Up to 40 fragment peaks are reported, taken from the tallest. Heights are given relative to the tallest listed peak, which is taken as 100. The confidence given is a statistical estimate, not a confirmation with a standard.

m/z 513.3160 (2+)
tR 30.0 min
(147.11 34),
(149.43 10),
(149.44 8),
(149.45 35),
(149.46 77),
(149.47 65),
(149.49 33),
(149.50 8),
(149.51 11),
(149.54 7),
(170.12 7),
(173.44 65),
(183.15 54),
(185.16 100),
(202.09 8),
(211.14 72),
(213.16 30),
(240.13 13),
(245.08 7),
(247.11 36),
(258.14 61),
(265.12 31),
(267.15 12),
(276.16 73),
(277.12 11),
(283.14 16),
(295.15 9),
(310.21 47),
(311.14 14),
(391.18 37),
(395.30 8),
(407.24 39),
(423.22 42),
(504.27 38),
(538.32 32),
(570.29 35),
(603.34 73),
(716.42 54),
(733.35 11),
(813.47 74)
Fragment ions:
147.11,y1
183.15,int IP-CO
185.16,a2
211.14,int IP
213.16,b2
245.08,int DE
258.14,y2-H2O
276.16,y2
310.21,b3
391.18,y3
407.24,y7++
504.27,y4
538.32,int PLVID
603.34,y5
716.42,y6
813.47,y7
Assignment: VIPLVIDEK [secure]
Mods: none
Chemical formula: C48H84N10O14
Calculated monoisotopic mass: 1024.6168 Da
Mass error: +0.6 ppm
Intensity explained: 59%
Cleavages seen: 7 of 8
Source protein: Molybdopterin molybdenumtransferase (CD630_20690, Q188D6)
Taxon: Clostridioides difficile
Order not fixed by the main ion series: V1-I2

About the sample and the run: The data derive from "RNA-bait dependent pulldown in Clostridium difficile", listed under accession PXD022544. This one is from Clostridioides difficile 630. Sample details: strain: 630; material: cell lysate; extract: RNA-bait pull-down eluate (streptavidin beads). Proteins were proteolysed with trypsin. Instrument = Orbitrap Fusion; fragmentation = HCD.